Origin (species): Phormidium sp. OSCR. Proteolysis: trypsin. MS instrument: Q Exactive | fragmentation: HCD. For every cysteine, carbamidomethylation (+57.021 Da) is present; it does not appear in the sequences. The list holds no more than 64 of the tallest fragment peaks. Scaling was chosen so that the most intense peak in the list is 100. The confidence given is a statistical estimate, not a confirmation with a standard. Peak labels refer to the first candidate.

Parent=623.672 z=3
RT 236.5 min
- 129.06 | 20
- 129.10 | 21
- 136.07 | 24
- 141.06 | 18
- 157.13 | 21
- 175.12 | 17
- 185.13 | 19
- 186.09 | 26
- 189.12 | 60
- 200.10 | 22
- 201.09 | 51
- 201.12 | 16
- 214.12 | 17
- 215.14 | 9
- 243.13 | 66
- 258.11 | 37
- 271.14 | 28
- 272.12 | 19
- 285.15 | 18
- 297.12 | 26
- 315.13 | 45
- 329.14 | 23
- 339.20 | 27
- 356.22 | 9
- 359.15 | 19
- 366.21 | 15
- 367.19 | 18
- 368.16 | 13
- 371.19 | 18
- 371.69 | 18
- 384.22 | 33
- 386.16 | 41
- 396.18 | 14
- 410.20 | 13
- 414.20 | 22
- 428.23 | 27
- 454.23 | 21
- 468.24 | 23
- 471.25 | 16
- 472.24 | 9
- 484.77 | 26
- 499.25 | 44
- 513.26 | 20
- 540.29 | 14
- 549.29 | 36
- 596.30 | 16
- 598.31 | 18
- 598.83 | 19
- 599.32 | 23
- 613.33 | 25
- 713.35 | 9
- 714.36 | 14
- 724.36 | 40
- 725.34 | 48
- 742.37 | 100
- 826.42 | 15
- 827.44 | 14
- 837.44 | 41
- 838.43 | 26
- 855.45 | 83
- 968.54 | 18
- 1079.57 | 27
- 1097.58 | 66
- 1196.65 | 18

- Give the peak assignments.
  189.12,y2
200.10,b2
271.14,b3
384.22,b4
613.33,b6
742.37,b7
855.45,b8
968.54,b9
1097.58,b10
1196.65,b11
371.19,y4-H2O
499.25,y6-H2O
366.21,b4-H2O
367.19,b4-NH3
468.24,b5-NH3
596.30,b6-NH3
724.36,b7-H2O
725.34,b7-NH3
837.44,b8-H2O
838.43,b8-NH3
1079.57,b10-H2O
129.06,GA internal
157.13,AI-CO internal
185.13,AI internal
186.09,GGA internal
201.09,AE internal
214.12,VGG internal
215.14,IT internal
243.13,EI internal
258.11,QE internal
272.12,AEA internal
285.15,VGGA internal
315.13,GGAE internal
329.14,GAEA internal
359.15,TQE internal
472.24,ITQE internal

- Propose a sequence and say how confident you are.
    QAAITQEILEVVGGAEALG 0.99